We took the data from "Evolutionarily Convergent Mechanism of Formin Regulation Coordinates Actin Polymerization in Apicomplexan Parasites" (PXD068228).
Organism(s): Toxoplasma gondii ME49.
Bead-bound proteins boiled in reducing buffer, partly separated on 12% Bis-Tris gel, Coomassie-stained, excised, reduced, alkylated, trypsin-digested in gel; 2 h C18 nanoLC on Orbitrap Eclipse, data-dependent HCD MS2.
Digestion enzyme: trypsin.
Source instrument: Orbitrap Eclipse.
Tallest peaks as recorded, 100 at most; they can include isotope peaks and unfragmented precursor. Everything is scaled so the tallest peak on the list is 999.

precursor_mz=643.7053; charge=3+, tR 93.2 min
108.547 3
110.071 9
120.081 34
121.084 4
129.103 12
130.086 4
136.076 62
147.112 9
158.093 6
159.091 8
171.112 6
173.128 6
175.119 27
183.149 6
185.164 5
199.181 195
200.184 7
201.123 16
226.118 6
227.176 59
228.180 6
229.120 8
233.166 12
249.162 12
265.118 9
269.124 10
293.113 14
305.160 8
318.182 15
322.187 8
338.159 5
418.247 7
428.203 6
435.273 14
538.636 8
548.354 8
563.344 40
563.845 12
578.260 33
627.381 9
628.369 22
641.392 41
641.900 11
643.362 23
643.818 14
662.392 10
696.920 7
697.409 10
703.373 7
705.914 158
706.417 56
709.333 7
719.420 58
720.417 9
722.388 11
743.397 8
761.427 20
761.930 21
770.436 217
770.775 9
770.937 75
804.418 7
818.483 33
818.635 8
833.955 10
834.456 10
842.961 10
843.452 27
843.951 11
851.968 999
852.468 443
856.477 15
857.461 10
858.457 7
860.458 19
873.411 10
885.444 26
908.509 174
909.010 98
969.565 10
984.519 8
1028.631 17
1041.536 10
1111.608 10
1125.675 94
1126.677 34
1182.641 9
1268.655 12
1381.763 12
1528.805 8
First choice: LLYEERPPLVGNLLFR (confidence 0.99)
Elemental formula: C91H145N23O23
Calculated monoisotopic mass: 1928.0884 Da
Mass error: +3.0 ppm
Intensity explained: 88%
Bond coverage: 14 of 15
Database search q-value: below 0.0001
Protein's organism: Toxoplasma gondii
Order not fixed by the main ion series: P8-L9
Ions assigned:
120.081 imm(F)
121.084 imm(F) M+1
136.076 imm(Y)
158.093 y(1)-NH3
175.119 y(1)
199.181 a(2)
200.184 a(2) M+1
227.176 b(2)
228.180 b(2) M+1
265.118 internal YE-CO
293.113 internal YE
305.160 y(2)-NH3
322.187 y(2)
418.247 y(3)-NH3
435.273 y(3)
548.354 y(4)
563.344 y(10)^2
563.845 y(10)^2 M+1
578.260 internal YEER
641.392 y(11)^2
641.900 y(11)^2 M+1
662.392 y(5)
697.409 y(12)-NH3^2
705.914 y(12)^2
706.417 y(12)^2 M+1
719.420 y(6)
720.417 y(6) M+1
761.427 y(13)-H2O^2
761.930 y(13)-NH3^2
770.436 y(13)^2
770.937 y(13)^2 M+1
804.418 b(6)
818.483 y(7)
842.961 y(14)-H2O^2
843.452 y(14)-NH3^2
843.951 y(14)-NH3^2 M+1
851.968 y(14)^2
852.468 y(14)^2 M+1
908.509 y(15)^2
909.010 y(15)^2 M+1
1028.631 y(9)
1111.608 b(9)
1125.675 y(10)
1126.677 y(10) M+1
1381.763 b(12)